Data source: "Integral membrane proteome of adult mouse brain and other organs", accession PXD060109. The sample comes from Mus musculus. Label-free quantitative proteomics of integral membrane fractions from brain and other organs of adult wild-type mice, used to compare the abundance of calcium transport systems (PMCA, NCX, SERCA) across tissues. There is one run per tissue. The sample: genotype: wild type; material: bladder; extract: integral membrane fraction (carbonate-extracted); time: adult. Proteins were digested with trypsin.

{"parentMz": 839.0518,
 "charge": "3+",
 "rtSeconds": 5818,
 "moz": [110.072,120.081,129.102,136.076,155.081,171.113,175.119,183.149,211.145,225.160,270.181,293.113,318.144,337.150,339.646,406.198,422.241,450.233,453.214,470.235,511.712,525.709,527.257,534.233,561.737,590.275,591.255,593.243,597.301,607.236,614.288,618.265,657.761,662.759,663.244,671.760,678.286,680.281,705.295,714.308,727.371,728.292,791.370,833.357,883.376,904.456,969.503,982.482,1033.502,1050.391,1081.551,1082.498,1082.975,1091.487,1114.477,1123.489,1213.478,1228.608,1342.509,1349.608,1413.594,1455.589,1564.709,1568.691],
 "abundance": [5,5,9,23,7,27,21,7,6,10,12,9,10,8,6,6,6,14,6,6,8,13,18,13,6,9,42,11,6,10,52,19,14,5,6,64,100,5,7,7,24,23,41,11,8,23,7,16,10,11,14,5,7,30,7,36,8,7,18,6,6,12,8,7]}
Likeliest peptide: LGVPGYYHSQGC[Carbamidomethyl]YELISGPM[Oxidation]DR, firm, 99%
Modified residues: carbamidomethylation on C12 and oxidation on M20
Elemental formula: C110H163N29O35S2
Calculated monoisotopic mass: 2514.1308 Da
Precursor error: +1.1 ppm
Intensity explained: 62%
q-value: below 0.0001
Species: Mus musculus
Precursor neutral mass: 2514.134 Da
Residues whose order the peaks leave open: L1-G2, P4-Y7, H8-Y13, P19-D21
Matched peaks:
m/z 175.119: y1
m/z 534.233: y4
m/z 591.255: y5
m/z 678.286: y6
m/z 339.646: y6^2
m/z 791.370: y7
m/z 904.456: y8
m/z 1033.502: y9
m/z 883.376: y15^2
m/z 1123.489: y19^2
m/z 171.113: b2
m/z 270.181: b3
m/z 470.235: y4-CH4SO
m/z 527.257: y5-CH4SO
m/z 614.288: y6-CH4SO
m/z 727.371: y7-CH4SO
m/z 969.503: y9-CH4SO
m/z 590.275: y10-NH3^2
m/z 1349.608: y12-CH4SO
m/z 1564.709: y14-CH4SO
m/z 1091.487: y19-CH4SO^2
m/z 1114.477: y19-H2O^2
m/z 155.081: int(PG)
m/z 293.113: int(YE)
m/z 318.144: int(PGY)
m/z 406.198: int(YEL)
m/z 618.265: int(PGYYH)
m/z 705.295: int(PGYYHS)
m/z 110.072: imm. H
m/z 136.076: imm. Y